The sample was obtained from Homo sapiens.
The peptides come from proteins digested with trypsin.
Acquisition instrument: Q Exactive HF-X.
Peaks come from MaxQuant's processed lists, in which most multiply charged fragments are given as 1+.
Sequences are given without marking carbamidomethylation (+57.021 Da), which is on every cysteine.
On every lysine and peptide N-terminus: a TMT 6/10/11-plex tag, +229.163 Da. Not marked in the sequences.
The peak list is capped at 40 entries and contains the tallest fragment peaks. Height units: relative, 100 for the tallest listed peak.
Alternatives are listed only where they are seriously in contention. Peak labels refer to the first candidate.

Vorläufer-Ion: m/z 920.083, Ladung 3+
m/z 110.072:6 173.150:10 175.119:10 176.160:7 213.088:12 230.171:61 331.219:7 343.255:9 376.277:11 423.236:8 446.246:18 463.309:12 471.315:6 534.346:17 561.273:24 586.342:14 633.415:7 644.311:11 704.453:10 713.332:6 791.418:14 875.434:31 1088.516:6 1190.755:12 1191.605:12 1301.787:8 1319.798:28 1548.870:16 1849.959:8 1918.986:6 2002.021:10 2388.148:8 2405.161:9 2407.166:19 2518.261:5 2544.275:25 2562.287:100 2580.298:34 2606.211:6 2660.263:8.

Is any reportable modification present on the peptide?
Yes, record phosphorylation on T4 and phosphorylation on S5.

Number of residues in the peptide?
18 residues long.

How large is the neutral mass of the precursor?
First m/z − 1.00728, then × 3: 2757.227 Da.

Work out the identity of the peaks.
m/z 376.277: y1
m/z 463.309: y2
m/z 534.346: y3
m/z 633.415: y4
m/z 704.453: y5
m/z 1190.755: y7
m/z 1319.798: y8
m/z 1548.870: y10
m/z 1849.959: y13
m/z 331.219: b1
m/z 446.246: b2
m/z 561.273: b3
m/z 1301.787: y8-18
m/z 1918.986: y14-98
m/z 644.311: b4-98
m/z 230.171: tag ion

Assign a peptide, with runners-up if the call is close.
- TDDT[Phospho]S[Phospho]GEDNDEKEAVASK - 99%

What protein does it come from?
Nuclear receptor corepressor 2 (NCOR2, Q9Y618), residues 550 to 567.

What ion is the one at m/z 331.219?
You are looking at b1 at m/z 331.219, which corresponds to the first residue (T), charge 1+.